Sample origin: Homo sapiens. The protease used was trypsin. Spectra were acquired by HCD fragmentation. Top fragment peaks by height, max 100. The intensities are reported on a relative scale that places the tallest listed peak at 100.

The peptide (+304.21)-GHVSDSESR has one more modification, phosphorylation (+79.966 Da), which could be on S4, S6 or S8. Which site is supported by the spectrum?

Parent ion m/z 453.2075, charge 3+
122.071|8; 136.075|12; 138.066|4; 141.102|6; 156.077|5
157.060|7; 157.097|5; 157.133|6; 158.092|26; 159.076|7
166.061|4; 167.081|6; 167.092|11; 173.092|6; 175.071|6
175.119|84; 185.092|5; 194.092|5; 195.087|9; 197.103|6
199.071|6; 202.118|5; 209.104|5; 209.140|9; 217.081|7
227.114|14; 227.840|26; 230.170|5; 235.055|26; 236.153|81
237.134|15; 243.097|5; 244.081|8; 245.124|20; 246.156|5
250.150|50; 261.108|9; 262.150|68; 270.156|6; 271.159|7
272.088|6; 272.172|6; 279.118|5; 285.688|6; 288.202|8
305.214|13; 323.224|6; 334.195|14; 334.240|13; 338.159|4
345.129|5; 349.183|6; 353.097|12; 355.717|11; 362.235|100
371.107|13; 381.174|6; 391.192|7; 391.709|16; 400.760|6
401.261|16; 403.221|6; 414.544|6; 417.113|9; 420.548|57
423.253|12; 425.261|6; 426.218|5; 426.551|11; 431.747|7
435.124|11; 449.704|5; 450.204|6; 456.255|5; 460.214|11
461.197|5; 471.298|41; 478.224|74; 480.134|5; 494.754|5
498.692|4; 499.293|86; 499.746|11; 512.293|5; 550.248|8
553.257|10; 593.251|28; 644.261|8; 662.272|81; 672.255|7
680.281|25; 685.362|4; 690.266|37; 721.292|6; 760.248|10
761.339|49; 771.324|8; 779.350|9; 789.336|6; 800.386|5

Judged by y4 at 478.224 and y5 at 593.251, the fit is to S4 and not to S6. There is a fit between y2 at 262.150, y4 at 478.224 and y5 at 593.251 and S4, and none between y2 at 262.150, y4 at 478.224 and y5 at 593.251 and S8. Site assignment: S4 ((+304.21)-GHVS(+79.97)DSESR).

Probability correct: 99%
Peaks accounted for:
- 175.12: y1
- 262.15: y2
- 391.19: y3
- 478.22: y4
- 593.25: y5
- 760.25: y6
- 498.69: y8++
- 362.24: b1
- 499.29: b2
- 250.15: b2++
- 158.09: y1-NH3
- 245.12: y2-NH3
- 460.21: y4-H2O
- 461.20: y4-NH3
- 662.27: y6-H3PO4
- 761.34: y7-H3PO4
- 381.17: y7-H3PO4++
- 449.70: y8-H3PO4++
- 334.20: b4-H3PO4++
- 391.71: b5-H3PO4++
- 499.75: b7-H3PO4++
- 334.24: a1
- 471.30: a2
- 420.55: parent-H3PO4+++
- 199.07: internal-SE-H2O
- 209.14: internal-HV-CO
- 217.08: internal-SE
- 237.13: internal-HV
- 305.21: whole tag